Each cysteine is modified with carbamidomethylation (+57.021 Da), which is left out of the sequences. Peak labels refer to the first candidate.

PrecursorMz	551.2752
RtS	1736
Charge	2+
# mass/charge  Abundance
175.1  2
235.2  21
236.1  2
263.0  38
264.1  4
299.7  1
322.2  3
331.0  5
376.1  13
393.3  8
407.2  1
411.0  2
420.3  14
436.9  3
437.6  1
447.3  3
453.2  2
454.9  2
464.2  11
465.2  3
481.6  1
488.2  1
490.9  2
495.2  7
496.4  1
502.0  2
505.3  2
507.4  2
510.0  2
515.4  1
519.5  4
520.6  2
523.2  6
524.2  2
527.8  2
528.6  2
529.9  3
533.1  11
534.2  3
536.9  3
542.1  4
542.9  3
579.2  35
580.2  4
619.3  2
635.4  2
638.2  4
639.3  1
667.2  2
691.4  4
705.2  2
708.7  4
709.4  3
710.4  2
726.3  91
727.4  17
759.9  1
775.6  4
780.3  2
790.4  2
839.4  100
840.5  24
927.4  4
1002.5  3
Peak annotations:
175.1	y(1)
235.2	a(2)
263.0	b(2)
322.2	y(2)
376.1	b(3) or y(3)-17
393.3	y(3)
420.3	y(7)^2
447.3	y(4)-17
464.2	y(4)
465.2	y(4) M+1
523.2	b(4)
524.2	b(4) M+1
579.2	y(5)
580.2	y(5) M+1
638.2	b(5)
639.3	b(5) M+1
691.4	b(6)-18
709.4	b(6)
710.4	b(6) M+1
726.3	y(6)
727.4	y(6) M+1
780.3	b(7)
839.4	y(7)
840.5	y(7) M+1
927.4	b(8)
1002.5	y(8)
Top hit: VYIFDAAM[+15.9949]R, probability 99%
Modifications: oxidation on M8
Chemical formula: C50H76N12O14S
Calculated mass: 1100.5325 Da
Cleavages seen: 8 of 8
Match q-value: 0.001
Protein's organism: Trypanosoma brucei
Observed mass: 1100.536 Da

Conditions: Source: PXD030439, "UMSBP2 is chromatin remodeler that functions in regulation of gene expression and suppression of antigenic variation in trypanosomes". The sample material stems from Trypanosoma brucei. Experimental condition: material: cell lysate; treatment: affinity pull-down with TbUMSBP2 bait; extract: high-salt eluate, SDS-PAGE gel band, tryptic digest. Digestion: trypsin. For these measurements the instrument was LTQ Orbitrap and fragmentation was done by CID. Fragment m/z values are accurate only to about 0.5.